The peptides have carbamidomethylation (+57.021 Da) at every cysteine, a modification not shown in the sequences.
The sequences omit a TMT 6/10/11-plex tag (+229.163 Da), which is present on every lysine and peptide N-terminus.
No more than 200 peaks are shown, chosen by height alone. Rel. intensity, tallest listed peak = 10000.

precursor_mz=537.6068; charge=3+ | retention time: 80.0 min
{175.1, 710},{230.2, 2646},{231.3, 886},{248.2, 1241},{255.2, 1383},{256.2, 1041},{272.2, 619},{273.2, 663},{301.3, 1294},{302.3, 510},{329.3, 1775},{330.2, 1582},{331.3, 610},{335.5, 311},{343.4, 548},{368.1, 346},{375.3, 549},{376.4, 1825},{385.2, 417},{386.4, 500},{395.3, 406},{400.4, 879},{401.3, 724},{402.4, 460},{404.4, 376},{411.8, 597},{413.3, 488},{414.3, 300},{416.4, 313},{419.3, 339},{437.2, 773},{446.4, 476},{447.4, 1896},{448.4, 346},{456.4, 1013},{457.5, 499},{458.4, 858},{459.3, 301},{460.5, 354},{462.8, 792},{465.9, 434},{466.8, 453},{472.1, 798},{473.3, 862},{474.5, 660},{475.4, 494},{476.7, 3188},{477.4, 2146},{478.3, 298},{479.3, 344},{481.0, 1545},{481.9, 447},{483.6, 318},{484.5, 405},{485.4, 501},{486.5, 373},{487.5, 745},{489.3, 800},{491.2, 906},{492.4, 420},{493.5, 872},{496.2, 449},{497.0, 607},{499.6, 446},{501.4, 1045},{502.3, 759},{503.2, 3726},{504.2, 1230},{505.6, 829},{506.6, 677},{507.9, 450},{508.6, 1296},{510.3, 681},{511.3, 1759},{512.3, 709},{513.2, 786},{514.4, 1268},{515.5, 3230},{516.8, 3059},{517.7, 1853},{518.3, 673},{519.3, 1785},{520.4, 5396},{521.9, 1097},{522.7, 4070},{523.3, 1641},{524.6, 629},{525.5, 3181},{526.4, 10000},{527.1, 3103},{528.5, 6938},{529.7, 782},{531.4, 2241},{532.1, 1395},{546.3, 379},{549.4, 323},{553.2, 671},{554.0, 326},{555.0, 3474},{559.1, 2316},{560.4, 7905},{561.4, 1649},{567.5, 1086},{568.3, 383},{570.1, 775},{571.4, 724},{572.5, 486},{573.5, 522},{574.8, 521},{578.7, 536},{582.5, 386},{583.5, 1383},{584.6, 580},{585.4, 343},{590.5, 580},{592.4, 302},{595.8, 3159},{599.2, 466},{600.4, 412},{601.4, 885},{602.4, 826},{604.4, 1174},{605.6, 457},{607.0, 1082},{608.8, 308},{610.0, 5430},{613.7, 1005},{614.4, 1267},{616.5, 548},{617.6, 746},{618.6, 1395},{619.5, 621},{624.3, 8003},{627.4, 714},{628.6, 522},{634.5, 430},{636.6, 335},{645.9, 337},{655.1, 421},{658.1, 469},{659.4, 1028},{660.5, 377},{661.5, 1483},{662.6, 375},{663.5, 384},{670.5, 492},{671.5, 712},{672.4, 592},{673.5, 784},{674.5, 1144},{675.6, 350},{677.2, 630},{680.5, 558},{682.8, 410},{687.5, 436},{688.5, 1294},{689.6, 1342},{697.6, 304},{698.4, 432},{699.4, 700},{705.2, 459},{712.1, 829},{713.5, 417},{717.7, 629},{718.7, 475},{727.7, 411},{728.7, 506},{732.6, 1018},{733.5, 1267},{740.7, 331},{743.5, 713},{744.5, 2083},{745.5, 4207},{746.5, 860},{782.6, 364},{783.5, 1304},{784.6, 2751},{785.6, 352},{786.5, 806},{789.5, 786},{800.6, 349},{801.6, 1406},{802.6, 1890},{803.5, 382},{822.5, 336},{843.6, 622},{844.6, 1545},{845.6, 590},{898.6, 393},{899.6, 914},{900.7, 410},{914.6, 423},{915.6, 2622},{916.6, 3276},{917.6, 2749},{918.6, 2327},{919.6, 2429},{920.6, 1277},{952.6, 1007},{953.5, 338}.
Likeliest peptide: TWSGQYVGGAEAR (70%)
Measured neutral mass: 1609.799 Da
Assigned peaks: 175.1 y(1) +R | 503.2 y(5) | 560.4 y(6) +G | 659.4 y(7) +V | 822.5 y(8) +Y | 604.4 b(3) +TWS | 952.6 b(6) +GQY | 476.7 b(6)(2+) | 526.4 b(7)(2+) +V | 555.0 b(8)(2+) +G | 583.5 b(9)(2+) +G | 610.0 b(10)-H2O(2+) | 489.3 a(2) | 561.4 y(6) isotope | 605.6 b(3) isotope | 660.5 y(7) isotope | 953.5 b(6) isotope

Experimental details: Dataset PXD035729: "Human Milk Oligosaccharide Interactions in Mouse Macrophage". In terms of species, the sample is from Mus musculus. Proteolysis: trypsin. Acquired with CID fragmentation. Low-resolution MS/MS; allow 0.5 m/z on fragment masses.